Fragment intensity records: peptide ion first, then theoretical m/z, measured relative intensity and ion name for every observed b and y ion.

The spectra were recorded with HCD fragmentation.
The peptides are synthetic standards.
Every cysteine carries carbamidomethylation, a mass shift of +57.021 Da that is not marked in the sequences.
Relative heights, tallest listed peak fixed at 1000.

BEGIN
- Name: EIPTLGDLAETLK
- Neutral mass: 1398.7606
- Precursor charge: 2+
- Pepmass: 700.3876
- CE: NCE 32
|mass/charge|norm. int.|label|
|:---|:---|:---|
|147.113|60|y1|
|243.134|90|b2|
|260.197|40|y2|
|361.245|100|y3|
|441.234|20|b4|
|490.287|70|y4|
|530.798|10|y10²⁺|
|561.324|100|y5|
|579.324|1000|y11²⁺|
|674.408|150|y6|
|789.435|90|y7|
|846.457|630|y8|
|959.541|550|y9|
|1060.589|370|y10|
|1157.641|420|y11|
END

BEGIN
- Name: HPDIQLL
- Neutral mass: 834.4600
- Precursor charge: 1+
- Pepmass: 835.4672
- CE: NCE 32
|mass/charge|norm. int.|label|
|:---|:---|:---|
|132.102|44|y1|
|235.119|1000|b2|
|350.146|176|b3|
|373.245|55|y3|
|463.230|286|b4|
|591.289|220|b5|
|698.408|231|y6|
|704.373|275|b6|
END

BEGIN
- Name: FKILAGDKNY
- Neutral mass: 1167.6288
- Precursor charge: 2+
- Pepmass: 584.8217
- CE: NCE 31
|mass/charge|norm. int.|label|
|:---|:---|:---|
|182.081|210|y1|
|276.171|1000|b2|
|296.124|120|y2|
|389.255|620|b3|
|424.219|160|y3|
|494.285|80|b9²⁺|
|502.339|130|b4|
|511.287|150|y9²⁺|
|539.246|40|y4|
|573.376|90|b5|
|596.267|230|y5|
|667.305|340|y6|
|780.389|390|y7|
|873.519|70|b8|
|893.473|380|y8|
|987.562|20|b9|
|1021.568|20|y9|
END

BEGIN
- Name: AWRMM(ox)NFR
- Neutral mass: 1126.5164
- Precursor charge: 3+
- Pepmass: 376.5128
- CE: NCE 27
|mass/charge|norm. int.|label|
|:---|:---|:---|
|175.119|130|y1|
|207.616|29|b3²⁺|
|258.124|43|b2|
|322.187|72|y2|
|414.225|58|b3|
|435.707|638|y6²⁺|
|528.747|1000|y7²⁺|
|583.266|29|y4|
|714.306|43|y5|
END